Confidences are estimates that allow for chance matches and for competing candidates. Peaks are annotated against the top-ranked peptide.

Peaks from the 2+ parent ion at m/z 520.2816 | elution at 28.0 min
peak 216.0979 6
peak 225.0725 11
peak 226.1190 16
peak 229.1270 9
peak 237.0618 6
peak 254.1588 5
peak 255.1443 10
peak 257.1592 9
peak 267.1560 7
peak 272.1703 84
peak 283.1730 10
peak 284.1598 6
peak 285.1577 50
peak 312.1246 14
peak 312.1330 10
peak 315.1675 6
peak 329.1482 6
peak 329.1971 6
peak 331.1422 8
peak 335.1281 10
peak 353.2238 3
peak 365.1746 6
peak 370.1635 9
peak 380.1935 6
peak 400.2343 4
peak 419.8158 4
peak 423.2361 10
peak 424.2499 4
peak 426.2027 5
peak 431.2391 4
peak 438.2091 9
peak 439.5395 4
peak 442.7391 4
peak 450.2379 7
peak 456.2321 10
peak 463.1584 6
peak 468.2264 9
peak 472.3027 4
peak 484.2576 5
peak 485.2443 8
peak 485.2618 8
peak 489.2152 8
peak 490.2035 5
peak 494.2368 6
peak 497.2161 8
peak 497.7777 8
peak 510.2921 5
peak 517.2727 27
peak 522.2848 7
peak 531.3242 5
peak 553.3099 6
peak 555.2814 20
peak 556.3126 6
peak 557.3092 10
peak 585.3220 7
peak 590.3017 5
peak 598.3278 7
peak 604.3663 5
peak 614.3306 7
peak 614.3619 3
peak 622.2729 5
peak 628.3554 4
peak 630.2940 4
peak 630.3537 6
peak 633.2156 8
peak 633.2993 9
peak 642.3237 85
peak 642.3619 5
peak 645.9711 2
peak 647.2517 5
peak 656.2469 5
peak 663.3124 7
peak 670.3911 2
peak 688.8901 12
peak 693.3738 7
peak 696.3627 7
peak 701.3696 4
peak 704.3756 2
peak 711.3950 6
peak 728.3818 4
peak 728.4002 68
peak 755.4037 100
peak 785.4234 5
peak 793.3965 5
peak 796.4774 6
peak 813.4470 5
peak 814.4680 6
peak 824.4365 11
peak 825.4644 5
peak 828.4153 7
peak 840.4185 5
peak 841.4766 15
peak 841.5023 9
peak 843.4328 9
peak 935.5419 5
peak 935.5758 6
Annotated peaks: 272.1703 (y2 +PR), 484.2576 (y4 +PD), 555.2814 (y5 +A), 642.3237 (y6 +S), 755.4037 (y7 +I), 285.1577 (b3 +NGL), 556.3126 (b6 +ISA), 255.1443 (y2-NH3), 257.1592 (a3)
Top hit: NGLISAPDPR
Confidence: 99%
Modified residues: none | Error: +2.7 ppm | Share of listed intensity explained: 36% | Source protein: Glycosyltransferase (CCNA_01065, A0A0H3C5G2) | Location: 293-302 | Order taken from the database: N1-L3, P7-D8, P9-R10

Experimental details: The sample analysed here came from Caulobacter vibrioides NA1000. Sample details: strain: NA1000; material: whole cells. Enzyme: trypsin. Spectra were acquired on timsTOF Pro.